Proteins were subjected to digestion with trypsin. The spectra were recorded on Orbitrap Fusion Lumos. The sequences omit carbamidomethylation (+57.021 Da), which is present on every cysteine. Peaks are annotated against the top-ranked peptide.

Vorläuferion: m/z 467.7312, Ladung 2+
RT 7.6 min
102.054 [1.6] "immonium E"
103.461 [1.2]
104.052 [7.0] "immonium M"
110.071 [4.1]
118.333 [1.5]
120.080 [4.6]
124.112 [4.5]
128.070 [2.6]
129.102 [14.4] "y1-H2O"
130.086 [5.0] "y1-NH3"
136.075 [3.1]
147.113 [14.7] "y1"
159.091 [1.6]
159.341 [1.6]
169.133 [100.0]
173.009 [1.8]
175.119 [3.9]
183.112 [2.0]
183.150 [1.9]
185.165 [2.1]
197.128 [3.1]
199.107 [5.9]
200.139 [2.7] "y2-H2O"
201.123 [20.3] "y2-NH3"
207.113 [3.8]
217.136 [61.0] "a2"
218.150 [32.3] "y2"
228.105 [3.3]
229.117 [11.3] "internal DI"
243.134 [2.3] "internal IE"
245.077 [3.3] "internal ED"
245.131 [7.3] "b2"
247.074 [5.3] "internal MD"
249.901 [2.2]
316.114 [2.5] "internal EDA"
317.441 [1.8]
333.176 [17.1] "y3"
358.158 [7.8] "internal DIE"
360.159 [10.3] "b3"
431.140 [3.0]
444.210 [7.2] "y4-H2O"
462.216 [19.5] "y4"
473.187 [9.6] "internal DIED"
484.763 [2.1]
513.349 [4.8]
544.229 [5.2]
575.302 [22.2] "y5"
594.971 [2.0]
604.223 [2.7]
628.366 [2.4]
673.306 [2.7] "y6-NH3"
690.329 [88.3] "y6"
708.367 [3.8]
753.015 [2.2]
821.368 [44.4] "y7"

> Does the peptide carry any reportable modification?
None.

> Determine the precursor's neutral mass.
(m/z − 1.00728) × 2 = 933.448 Da.

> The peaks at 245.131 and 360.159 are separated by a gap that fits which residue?
Subtraction gives 115.028, which matches the residue mass of aspartate (D) (115.027).

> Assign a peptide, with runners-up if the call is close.
LMDIEDAK, high, 99%

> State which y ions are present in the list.
y1, y2, y3, y4, y5, y6 and y7.

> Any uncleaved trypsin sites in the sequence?
None.